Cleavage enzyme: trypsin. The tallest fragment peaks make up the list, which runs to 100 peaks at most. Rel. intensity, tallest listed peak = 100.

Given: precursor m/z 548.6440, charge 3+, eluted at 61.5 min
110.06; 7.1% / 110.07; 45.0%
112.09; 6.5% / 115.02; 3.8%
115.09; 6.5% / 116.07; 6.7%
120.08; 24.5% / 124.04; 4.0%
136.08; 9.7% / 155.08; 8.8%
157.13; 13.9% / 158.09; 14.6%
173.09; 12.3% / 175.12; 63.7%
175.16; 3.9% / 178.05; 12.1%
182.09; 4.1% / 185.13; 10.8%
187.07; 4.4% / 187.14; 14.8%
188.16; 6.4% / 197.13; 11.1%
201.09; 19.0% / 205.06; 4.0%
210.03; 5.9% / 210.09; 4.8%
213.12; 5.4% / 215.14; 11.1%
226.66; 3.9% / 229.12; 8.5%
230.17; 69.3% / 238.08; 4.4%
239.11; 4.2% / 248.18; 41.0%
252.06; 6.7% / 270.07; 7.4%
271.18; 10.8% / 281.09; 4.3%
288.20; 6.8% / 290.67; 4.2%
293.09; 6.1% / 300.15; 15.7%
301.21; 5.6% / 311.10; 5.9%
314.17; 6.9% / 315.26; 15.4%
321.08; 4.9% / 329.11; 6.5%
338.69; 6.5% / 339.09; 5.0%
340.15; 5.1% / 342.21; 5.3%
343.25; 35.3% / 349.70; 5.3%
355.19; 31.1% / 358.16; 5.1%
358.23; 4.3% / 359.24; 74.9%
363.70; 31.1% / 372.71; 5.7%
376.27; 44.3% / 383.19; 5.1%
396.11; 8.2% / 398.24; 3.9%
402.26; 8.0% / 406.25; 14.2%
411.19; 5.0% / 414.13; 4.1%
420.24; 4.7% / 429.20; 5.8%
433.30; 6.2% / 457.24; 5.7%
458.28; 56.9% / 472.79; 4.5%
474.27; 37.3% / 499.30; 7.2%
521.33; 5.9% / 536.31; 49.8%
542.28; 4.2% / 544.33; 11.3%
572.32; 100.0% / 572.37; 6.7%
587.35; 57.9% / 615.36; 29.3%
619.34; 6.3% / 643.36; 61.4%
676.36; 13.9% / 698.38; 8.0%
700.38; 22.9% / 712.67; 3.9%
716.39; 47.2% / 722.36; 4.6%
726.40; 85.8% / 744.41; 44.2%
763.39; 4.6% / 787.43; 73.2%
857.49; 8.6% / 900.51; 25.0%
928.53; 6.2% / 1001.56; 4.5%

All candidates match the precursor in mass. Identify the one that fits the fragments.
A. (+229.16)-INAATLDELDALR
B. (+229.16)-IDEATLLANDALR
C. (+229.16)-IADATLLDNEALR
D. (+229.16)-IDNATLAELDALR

D, peptide (+229.16)-IDNATLAELDALR. Count of matched b and y ions: 8 for A, 6 for B, 4 for C and 16 for D.

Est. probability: 0.99
Identified fragments: 112.09 = R-NH3 immonium, 155.08 = int(AT-H2O), 157.13 = int(LA-CO), 158.09 = y1-NH3, 173.09 = int(AT), 175.12 = y1, 185.13 = int(LA), 187.07 = int(DA), 187.14 = int(TL-CO), 197.13 = int(TL-H2O), 201.09 = int(AE), 215.14 = int(TL), 229.12 = int(LD), 230.17 = intact tag, 271.18 = y2-NH3, 288.20 = y2, 300.15 = int(LDA), 314.17 = int(LAE), 315.26 = a1, 340.15 = int(ELD-H2O), 342.21 = y3-NH3, 343.25 = b1, 358.16 = int(ELD), 359.24 = y3, 429.20 = int(AELD), 457.24 = y4-NH3, 458.28 = b2, 474.27 = y4, 544.33 = a3, 572.32 = b3, 587.35 = y5, 615.36 = a4, 643.36 = b4, 698.38 = y6-H2O, 716.39 = y6, 726.40 = b5-H2O, 744.41 = b5, 787.43 = y7, 857.49 = b6, 900.51 = y8, 928.53 = b7, 1001.56 = y9